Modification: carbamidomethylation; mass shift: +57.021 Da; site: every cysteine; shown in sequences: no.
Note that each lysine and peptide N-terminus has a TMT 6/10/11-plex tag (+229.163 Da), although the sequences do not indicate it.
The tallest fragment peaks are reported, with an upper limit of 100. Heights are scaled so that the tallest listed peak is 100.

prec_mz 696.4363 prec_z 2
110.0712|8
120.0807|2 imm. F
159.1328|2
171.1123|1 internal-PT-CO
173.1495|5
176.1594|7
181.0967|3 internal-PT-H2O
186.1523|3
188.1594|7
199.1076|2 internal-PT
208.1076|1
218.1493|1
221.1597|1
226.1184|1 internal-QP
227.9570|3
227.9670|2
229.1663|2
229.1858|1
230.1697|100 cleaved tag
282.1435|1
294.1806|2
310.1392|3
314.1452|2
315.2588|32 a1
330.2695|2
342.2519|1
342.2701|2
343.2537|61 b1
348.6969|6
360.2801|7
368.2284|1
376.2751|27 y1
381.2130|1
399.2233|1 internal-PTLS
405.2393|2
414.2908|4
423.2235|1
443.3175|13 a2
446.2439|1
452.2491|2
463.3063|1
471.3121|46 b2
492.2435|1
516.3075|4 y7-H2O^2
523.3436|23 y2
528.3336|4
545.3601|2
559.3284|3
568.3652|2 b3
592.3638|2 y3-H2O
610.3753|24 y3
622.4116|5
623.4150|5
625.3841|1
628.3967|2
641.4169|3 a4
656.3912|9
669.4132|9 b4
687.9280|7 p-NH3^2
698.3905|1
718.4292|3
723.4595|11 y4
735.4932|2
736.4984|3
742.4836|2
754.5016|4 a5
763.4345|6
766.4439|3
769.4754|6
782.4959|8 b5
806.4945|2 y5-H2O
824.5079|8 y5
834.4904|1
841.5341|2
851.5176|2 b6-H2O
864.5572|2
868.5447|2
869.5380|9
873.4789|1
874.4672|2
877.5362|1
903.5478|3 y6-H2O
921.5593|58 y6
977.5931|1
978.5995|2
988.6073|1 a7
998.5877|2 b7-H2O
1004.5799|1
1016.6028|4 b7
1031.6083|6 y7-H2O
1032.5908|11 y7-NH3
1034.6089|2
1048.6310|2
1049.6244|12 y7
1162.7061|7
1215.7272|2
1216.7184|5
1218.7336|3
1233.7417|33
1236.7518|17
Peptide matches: {"LQPTLSFK": "very high"}
Modified residues: only the fixed ones
Monoisotopic mass: 1390.8590 Da
Cleavages seen: 7 of 7
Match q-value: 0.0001
Measured neutral mass: 1390.858 Da
Order not shown by the fragments: none

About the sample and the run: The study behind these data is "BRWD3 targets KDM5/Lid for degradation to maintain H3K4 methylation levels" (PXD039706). The sample derives from Drosophila melanogaster. Experimental condition: material: embryos; time: 18-24 h after egg laying; extract: anti-HA immunoprecipitation; mixed conditions: BRWD3-HA IP and Oregon-R control IP, 3 replicates each. Digestion protease: trypsin. Instrument = Orbitrap Fusion; fragmentation = HCD.